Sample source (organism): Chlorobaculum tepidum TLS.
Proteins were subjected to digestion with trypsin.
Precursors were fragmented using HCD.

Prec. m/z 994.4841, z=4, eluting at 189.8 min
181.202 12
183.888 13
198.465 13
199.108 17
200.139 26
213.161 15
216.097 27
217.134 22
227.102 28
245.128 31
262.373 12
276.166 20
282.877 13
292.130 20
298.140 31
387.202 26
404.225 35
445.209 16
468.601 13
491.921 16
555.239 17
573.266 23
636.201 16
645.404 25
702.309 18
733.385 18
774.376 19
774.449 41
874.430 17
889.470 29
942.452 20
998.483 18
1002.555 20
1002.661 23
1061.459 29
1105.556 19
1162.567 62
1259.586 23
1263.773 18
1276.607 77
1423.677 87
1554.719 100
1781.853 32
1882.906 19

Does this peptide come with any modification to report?
No, none to report.

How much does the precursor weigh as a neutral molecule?
3973.907 Da, calculated as (m/z − 1.00728) × 4.

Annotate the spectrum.
mz,ion
276.166,y(2)
404.225,y(3)
645.404,y(5)
774.449,y(6)
889.470,y(7)
1105.556,y(9)
1162.567,y(10)
1276.607,y(11)
1423.677,y(12)
1554.719,y(13)
1781.853,y(15)
1882.906,y(16)
998.483,y(17) 2+
245.128,b(2)
445.209,b(4)
573.266,b(5)
702.309,b(6)
1061.459,b(9)
387.202,y(3)-NH3
1259.586,y(11)-NH3
217.134,a(2)
199.108,int. PE-CO
200.139,int. KA
216.097,int. TN
227.102,int. PE
292.130,int. GFS
298.140,int. PEA
555.239,int. PEAQE

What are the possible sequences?
FPEAQELMDKADSILGFSITNIMFNGSEDELKQTR
Estimated probability: 0.99

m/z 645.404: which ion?
m/z 645.404 is assigned as y(5), that is, the last 5 residues (LKQTR), charge 1+.

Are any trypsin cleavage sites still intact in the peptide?
missed=2; after K10 and K32.